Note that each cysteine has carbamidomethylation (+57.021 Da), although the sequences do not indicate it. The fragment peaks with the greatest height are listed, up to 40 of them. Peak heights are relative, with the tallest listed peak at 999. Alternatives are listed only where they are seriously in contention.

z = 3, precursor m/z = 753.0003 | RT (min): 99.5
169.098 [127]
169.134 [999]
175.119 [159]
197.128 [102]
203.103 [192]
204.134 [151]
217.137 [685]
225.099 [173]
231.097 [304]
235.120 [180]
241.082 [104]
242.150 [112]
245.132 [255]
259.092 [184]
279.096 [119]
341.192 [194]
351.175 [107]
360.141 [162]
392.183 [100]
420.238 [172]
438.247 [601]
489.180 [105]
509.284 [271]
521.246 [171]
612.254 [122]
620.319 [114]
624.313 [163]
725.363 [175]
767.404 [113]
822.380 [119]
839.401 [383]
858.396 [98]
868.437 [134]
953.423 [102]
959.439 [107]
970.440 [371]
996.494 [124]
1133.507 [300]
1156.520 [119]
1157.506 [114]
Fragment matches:
ion	m/z
int AP	169.098
int TE-CO	203.103
y2	204.134
a2	217.137
int TE	231.097
int PH	235.120
int EE-H2O	241.082
b2	245.132
int EE	259.092
int YD	279.096
y3	341.192
int TEE	360.141
int YDL	392.183
y4-H2O	420.238
y4	438.247
int TEEE	489.180
y5	509.284
y6	624.313
y7	725.363
y8-NH3	822.380
y8	839.401
y9-NH3	953.423
y9	970.440
y10	1133.507
Proposed peptide: LMTEEEYDLYMNTDAPHGK [0.99]
Chemical formula: C97H145N23O35S2; Precursor error: +3.4 ppm; Explained intensity: 66%; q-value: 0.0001; Measured neutral mass: 2255.979 Da; Order not fixed by the main ion series: L1-M2, T3-L9, G18-K19

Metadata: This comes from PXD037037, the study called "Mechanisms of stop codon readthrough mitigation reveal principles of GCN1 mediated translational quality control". The study covers Caenorhabditis elegans and Homo sapiens. Proteolysis: trypsin. The instrument in this experiment was Q Exactive HF; ions were fragmented by HCD.